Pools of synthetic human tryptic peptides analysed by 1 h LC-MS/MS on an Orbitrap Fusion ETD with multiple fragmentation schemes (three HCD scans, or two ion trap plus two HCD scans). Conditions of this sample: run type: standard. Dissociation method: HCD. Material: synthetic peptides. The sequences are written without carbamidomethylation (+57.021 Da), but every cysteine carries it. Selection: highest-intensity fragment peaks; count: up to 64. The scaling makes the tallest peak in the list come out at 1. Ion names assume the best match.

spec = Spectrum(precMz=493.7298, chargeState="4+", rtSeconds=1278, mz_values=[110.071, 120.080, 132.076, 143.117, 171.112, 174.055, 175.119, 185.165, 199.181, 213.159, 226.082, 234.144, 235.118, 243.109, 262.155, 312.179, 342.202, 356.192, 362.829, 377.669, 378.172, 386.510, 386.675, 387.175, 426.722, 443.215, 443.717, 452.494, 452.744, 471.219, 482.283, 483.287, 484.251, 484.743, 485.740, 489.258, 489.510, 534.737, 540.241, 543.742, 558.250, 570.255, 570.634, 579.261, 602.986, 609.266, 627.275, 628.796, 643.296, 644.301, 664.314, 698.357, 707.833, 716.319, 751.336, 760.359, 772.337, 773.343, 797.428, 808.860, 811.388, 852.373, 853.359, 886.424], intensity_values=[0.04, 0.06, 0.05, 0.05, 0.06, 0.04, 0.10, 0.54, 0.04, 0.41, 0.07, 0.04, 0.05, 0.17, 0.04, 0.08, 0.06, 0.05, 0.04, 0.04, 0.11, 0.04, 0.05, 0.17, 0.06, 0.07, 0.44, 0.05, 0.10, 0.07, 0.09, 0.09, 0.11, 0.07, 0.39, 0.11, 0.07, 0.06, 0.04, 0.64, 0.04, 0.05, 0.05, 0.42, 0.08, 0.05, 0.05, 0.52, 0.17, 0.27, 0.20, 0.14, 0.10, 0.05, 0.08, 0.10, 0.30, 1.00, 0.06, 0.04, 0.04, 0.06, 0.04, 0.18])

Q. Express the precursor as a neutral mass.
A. Take the m/z, subtract 1.00728, multiply what remains by 4, and you get 1970.890 Da.

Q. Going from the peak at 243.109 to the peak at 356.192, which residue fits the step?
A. It works out to 113.083, which fits leucine or isoleucine (L/I) (residue mass 113.084).

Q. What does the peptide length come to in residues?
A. The peptide has 18 residues.

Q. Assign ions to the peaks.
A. 234.14: y2; 852.37: y7; 543.74: y9^2; 362.83: y9^3; 579.26: y10^2; 386.51: y10^3; 628.80: y11^2; 664.31: y12^2; 443.22: y12^3; 707.83: y13^2; 808.86: y15^2; 243.11: b2; 356.19: b3; 471.22: b4; 558.25: b5; 716.32: b7; 886.42: b9; 609.27: b17^3; 534.74: y9-H2O^2; 570.26: y10-H2O^2; 226.08: b2-NH3; 540.24: b5-H2O; 627.28: b6-H2O; 110.07: immonium H

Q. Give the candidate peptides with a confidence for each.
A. NQLDSSAVAPHYCSAHSK 99%